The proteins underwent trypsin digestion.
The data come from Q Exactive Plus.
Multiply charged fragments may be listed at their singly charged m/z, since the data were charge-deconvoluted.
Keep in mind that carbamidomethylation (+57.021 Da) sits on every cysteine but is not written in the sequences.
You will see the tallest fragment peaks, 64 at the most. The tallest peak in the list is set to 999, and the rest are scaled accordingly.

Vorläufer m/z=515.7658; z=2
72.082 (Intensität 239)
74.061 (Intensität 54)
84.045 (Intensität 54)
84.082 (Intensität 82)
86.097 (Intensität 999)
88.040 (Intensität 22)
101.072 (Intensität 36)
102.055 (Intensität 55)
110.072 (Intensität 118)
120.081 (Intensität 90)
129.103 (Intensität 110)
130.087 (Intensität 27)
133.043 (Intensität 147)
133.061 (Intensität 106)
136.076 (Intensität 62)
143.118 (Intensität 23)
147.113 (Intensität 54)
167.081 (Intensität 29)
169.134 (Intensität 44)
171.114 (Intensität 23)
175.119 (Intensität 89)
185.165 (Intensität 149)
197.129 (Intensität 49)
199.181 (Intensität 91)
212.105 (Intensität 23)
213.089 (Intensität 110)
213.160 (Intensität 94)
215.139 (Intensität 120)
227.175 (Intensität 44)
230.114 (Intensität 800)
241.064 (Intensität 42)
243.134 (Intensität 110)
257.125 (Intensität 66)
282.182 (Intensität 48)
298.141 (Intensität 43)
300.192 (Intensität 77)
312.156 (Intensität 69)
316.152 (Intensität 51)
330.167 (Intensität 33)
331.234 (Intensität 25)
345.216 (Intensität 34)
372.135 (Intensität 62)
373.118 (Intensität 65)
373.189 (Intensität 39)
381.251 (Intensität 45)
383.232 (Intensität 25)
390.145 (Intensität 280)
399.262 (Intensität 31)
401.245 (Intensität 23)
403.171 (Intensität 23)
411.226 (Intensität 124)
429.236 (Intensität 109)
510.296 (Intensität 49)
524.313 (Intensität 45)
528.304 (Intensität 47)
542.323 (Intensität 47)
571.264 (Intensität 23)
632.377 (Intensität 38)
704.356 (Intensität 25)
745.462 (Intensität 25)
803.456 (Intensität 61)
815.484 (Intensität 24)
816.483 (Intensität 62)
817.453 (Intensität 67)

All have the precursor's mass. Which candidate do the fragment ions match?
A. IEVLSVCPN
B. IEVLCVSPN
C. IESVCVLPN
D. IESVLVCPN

Answer: D (IESVLVCPN).

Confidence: 99%
Ions assigned:
86.10 imm. L/I
230.11 y2
390.15 y3
72.08 imm. V
185.17 int(VL-28)
133.04 imm. C(cam)
411.23 b4-18
215.14 a2
243.13 b2
213.09 y2-17
429.24 b4
133.06 y1
213.16 int(VL)
300.19 int(SVL)
312.16 b3-18
373.12 y3-17
372.14 y3-18
102.06 imm. E
84.05 imm. E-18
316.15 int(ESV)
282.18 int(SVL-18)
542.32 b5
524.31 b5-18
298.14 int(ESV-18)
373.19 int(LVC)
330.17 b3
399.26 int(SVLV)
212.11 y2-18